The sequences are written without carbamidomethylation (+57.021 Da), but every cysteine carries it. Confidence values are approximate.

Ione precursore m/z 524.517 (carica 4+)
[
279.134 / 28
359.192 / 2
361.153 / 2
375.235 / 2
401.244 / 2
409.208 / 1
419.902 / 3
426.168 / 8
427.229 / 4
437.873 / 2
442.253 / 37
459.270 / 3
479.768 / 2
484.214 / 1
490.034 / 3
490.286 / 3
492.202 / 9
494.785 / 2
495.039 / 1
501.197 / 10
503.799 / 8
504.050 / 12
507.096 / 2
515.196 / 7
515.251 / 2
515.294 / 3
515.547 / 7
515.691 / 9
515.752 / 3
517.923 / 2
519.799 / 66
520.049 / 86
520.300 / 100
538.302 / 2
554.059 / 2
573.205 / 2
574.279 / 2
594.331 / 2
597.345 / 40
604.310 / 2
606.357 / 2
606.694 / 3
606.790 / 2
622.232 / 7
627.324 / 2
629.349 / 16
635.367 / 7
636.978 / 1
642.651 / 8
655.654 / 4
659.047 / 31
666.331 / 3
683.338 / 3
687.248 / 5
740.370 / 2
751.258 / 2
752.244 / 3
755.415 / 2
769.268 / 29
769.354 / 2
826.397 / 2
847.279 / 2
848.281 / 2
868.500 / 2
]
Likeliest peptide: no peptide assigned

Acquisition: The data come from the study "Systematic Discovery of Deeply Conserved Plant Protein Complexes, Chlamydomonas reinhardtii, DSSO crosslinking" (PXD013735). Sample origin: Chlamydomonas reinhardtii. Sample conditions: run type: fraction series; strain: UTEX 90; material: whole-cell native extract; treatment: DSSO crosslinking (0.5 mM, 1 hour); extract: size exclusion chromatography fraction of native extract; fraction: SEC fraction 15. The digestion used chymotrypsin. The mass spectrometer used was Orbitrap Fusion Lumos, with CID as the fragmentation method.